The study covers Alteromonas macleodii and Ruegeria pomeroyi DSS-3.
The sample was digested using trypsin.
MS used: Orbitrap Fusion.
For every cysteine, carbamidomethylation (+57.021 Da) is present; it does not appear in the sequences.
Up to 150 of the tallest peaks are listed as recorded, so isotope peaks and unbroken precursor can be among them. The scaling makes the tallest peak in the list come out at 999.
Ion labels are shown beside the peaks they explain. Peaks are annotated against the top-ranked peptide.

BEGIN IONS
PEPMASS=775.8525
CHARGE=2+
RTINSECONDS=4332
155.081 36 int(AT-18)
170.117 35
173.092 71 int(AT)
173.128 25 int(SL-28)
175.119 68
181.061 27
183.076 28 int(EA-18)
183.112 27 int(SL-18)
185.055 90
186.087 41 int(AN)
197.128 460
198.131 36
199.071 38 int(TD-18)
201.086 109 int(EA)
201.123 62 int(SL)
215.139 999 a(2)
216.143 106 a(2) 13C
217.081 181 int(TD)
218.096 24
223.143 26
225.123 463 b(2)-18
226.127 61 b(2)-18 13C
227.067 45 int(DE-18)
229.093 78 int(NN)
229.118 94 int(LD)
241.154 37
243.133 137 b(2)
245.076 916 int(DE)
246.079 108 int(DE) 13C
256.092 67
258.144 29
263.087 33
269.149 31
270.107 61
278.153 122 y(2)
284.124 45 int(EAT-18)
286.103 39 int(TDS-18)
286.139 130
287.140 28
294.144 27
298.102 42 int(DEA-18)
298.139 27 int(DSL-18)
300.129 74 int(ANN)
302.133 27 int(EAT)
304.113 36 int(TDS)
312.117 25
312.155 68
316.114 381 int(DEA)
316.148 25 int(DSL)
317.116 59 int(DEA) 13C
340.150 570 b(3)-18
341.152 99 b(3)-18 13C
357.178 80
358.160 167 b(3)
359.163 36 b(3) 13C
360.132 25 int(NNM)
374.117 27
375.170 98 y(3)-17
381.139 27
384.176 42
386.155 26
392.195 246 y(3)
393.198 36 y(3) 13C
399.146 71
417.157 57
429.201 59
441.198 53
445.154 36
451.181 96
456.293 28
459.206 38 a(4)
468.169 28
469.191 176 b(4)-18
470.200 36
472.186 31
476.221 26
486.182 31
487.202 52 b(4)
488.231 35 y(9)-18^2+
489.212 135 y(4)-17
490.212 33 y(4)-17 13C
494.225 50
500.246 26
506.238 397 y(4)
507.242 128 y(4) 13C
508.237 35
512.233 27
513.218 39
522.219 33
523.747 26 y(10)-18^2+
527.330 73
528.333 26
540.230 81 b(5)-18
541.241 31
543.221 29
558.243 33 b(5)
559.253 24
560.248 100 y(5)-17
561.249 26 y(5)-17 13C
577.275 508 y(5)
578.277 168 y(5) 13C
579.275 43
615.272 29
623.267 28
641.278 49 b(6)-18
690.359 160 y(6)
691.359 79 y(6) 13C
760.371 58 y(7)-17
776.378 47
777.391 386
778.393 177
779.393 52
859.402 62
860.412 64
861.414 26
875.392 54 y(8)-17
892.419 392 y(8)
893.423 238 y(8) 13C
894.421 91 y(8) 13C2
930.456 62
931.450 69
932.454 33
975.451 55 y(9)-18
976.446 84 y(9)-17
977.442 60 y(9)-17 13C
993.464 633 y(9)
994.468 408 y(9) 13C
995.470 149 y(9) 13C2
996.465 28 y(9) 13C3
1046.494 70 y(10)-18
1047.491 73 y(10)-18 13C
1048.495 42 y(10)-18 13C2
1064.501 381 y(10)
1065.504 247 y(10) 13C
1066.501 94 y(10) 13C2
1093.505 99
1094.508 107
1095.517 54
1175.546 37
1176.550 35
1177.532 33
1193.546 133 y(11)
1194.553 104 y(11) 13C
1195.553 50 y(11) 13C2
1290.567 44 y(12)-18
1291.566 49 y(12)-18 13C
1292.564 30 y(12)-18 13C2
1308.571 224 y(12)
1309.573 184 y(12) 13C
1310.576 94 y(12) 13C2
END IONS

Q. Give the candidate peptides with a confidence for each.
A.
1. ELDEATDSLANNMK (0.99)
Likely co-fragmented peptide: ADVAVYAGCDAPIAR, charge 2, m/z 774.88; its peaks: y(1) 175.119, b(3) 286.139, b(4) 357.178, y(4) 456.293, y(5) 527.330, y(8) 859.402, y(10) 1093.505